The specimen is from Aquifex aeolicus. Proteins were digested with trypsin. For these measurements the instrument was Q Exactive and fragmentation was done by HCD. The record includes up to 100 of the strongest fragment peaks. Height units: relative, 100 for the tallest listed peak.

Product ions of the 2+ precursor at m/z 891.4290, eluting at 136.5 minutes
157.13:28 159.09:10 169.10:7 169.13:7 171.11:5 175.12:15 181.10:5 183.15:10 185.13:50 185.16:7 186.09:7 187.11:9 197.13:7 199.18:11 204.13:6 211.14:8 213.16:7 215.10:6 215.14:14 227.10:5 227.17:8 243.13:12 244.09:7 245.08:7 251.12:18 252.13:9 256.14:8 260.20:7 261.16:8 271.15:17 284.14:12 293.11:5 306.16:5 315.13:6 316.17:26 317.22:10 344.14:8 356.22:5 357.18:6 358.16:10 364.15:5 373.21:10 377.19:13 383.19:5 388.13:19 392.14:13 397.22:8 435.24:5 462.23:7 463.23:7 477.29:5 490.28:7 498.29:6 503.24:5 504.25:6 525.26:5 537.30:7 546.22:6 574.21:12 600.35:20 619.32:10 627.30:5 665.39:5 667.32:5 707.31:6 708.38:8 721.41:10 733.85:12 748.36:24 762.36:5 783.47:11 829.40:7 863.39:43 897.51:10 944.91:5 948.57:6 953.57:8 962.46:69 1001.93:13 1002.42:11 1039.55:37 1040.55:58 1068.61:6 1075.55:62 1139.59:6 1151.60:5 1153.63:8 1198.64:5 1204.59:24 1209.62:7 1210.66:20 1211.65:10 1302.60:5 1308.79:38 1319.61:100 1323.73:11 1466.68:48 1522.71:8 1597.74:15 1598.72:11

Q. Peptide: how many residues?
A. 15 residues.

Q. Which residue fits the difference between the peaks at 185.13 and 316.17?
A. Gap: 131.04 | Match: methionine (M) | Residue mass: 131.04

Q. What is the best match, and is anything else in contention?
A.
#1 ALMFN[Deamidated]EIVDEEIAMR, probability 0.99

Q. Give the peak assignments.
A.
1319.61,y11+
962.46,y8+
1075.55,y9+
185.13,b2+
1466.68,y12+
863.39,y7+
157.13,a2+
316.17,b3+
1204.59,y10+
748.36,y6+
1597.74,y13+
175.12,y1+
215.14,EI-CO internal
392.14,FN[Deamidated]E internal
377.19,y3+
733.85,y12++
243.13,EI internal
358.16,N[Deamidated]EI internal
619.32,y5+
187.11,VD-CO internal
344.14,VDE internal
213.16,IV internal
463.23,b4+
245.08,N[Deamidated]E internal
490.28,y4+
185.16,IV-CO internal
215.10,VD internal
707.31,b6+
435.24,a4+
1302.60,y11-NH3+
306.16,y2+

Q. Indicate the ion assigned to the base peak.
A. m/z 1319.61 corresponds to y11+, i.e. the last 11 residues (NEIVDEEIAMR), charge 1+.